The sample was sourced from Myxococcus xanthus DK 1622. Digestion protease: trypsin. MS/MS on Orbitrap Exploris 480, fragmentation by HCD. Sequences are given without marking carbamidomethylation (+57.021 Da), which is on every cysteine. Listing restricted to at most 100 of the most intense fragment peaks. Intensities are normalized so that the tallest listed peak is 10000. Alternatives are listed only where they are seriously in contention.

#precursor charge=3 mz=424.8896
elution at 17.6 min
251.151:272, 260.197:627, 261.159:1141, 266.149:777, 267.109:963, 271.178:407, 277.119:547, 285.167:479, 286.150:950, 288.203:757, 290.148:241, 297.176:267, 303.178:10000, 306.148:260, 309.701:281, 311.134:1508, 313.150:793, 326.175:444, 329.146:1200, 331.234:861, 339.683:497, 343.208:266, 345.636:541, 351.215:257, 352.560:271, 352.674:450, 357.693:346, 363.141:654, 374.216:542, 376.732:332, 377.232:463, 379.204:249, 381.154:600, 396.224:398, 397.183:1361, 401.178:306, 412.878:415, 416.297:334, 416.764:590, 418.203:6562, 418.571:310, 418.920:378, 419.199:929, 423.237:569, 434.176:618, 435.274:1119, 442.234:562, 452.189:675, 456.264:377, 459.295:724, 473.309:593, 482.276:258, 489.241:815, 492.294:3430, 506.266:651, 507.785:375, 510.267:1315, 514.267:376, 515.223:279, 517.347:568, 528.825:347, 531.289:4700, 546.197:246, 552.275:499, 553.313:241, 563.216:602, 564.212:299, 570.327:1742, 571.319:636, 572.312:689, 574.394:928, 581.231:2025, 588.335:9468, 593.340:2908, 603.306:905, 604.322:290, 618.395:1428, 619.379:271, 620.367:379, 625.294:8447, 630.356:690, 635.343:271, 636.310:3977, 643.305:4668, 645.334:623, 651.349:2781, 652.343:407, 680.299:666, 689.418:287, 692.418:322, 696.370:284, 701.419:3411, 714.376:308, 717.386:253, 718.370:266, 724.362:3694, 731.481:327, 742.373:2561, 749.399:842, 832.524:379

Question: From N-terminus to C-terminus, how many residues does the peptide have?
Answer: The peptide is 10 residues long.

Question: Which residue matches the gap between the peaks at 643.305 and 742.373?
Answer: The observed gap, 99.068, agrees with the residue mass of valine (V), 99.068.

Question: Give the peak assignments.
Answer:
mz,ion
303.178,y2 +QR
418.203,y3 +D
531.289,y4 +L
266.149,y4²⁺
630.356,y5 +V
507.785,y8²⁺ +RLD
572.312,y9²⁺ +E
643.305,b5
742.373,b6 +V
285.167,y2-H2O
286.150,y2-NH3
401.178,y3-NH3
514.267,y4-NH3
397.183,b3-H2O
510.267,b4-H2O
625.294,b5-H2O
313.150,b5-H2O²⁺
724.362,b6-H2O
714.376,a6

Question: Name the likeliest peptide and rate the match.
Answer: EERLDVLDQR - 99%
Probable co-eluting peptide: QAQITLTTIKR, 3+, precursor 424.93. Ions: y3 416.297, y4 517.347, y5 618.395, y6 731.481, y7 832.524